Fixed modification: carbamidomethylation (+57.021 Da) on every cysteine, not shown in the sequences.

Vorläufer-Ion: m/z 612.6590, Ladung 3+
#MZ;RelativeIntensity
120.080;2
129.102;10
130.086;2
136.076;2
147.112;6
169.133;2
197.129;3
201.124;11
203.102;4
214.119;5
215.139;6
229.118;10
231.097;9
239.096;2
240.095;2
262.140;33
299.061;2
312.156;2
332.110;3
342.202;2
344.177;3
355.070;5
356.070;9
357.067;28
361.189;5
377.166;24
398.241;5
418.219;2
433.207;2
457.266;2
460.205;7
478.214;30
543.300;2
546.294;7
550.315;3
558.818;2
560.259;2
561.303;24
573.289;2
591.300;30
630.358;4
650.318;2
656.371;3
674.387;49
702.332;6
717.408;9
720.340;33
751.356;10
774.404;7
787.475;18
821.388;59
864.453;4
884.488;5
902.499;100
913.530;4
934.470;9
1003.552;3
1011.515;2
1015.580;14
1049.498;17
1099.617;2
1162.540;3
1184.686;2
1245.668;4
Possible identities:
1. KPATYLLDITELTN[+0.9840]DK: 0.99
Source protein: Sortilin-related receptor (LOC113495973, A0A7E5VR08)
Residues: 2098-2113
Species: Trichoplusia ni
Neutral mass: 1834.955 Da
Order not shown by the fragments: K1-T4
Peak identities: b8 = 902.499 | y7 = 821.388 | b6 = 674.387 | y2 = 262.140 | y6 = 720.340 | y5 = 591.300 | y4 = 478.214 | b5 = 561.303 | y3 = 377.166 | b7 = 787.475 | y9 = 1049.498 | b9 = 1015.580 | internal-LD-CO = 201.124 | internal-LD = 229.118 | y1-H2O = 129.102 | y8 = 934.470 | y4-NH3^2 = 231.097 | internal-PATYL = 546.294 | y4-H2O = 460.205 | y6-H2O = 702.332 | internal-IT = 215.139 | y1 = 147.112 | b4 = 398.241 | b8-H2O = 884.488 | b11 = 1245.668 | internal-IT-H2O = 197.129 | b6-H2O = 656.371 | internal-TN[+0.9840]D = 332.110 | b10^2 = 558.818 | internal-PATY = 433.207 | y5-H2O = 573.289 | immonium Y = 136.076 | y1-NH3 = 130.086 | internal-ITEL = 457.266 | internal-LLD = 342.202

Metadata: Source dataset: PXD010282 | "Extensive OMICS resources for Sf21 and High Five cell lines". The study covers Spodoptera frugiperda and Trichoplusia ni. Sample conditions: strain: High Five; material: cells; extract: tryptic peptides, high pH reversed-phase prefractionated; method: MaxQuant Andromeda peak list, HCD FTMS. Enzyme: trypsin. Fragment peaks have been charge-reduced to 1+ wherever their charge could be determined.